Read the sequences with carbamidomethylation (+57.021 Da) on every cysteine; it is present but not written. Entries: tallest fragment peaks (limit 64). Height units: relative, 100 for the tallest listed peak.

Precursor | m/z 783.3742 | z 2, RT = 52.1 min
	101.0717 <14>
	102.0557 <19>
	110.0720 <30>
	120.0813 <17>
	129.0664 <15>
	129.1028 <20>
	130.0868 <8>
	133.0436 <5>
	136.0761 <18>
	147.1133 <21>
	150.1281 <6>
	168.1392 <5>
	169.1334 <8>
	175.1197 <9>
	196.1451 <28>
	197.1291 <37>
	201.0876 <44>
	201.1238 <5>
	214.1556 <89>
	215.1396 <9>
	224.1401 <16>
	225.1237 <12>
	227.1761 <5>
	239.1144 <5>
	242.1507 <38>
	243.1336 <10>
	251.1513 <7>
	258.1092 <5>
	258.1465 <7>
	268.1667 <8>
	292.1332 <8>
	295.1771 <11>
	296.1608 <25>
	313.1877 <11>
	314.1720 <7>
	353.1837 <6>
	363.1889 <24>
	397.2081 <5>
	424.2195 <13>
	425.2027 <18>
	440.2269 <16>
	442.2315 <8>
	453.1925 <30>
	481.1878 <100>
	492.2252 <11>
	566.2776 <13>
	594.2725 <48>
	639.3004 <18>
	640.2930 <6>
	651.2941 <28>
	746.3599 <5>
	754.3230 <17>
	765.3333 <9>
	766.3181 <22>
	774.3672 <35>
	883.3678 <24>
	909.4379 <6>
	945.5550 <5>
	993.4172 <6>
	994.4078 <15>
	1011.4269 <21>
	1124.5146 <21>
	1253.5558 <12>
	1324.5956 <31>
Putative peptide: QIAELQEDFESEK [confident]
Mods: none | Chemical formula: C67H104N16O27 | Theoretical neutral mass: 1564.7257 Da | Matched intensity: 56% | Cleavages seen: 9 of 12 | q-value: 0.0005 | Protein: Myosin-10 (MYH10, P35580) | Species: Homo sapiens
Identified fragments: 214.1556 (a2), 201.0876 (internal-AE), 242.1507 (b2), 774.3672 (precursor-18^2), 1324.5956 (y11), 296.1608 (b3-17), 883.3678 (y7), 363.1889 (y3), 1124.5146 (y9), 147.1133 (y1), 1011.4269 (y8), 129.1028 (y1-18), 102.0557 (imm. E), 639.3004 (y5), 425.2027 (b4-17), 120.0813 (imm. F), 754.3230 (y6), 224.1401 (b2-18), 994.4078 (y8-17), 101.0717 (a1), 424.2195 (b4-18), 225.1237 (b2-17), 1253.5558 (y10), 295.1771 (b3-18), 313.1877 (b3), 243.1336 (internal-EL), 215.1396 (internal-EL-28), 130.0868 (y1-17), 442.2315 (b4), 314.1720 (internal-IAE), 258.1465 (y2-18), 993.4172 (y8-18), 909.4379 (b8-18), 258.1092 (internal-QE)

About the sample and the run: Species: Homo sapiens. Proteolytic enzyme: trypsin. Instrument used: Q Exactive. Fragmentation used: HCD.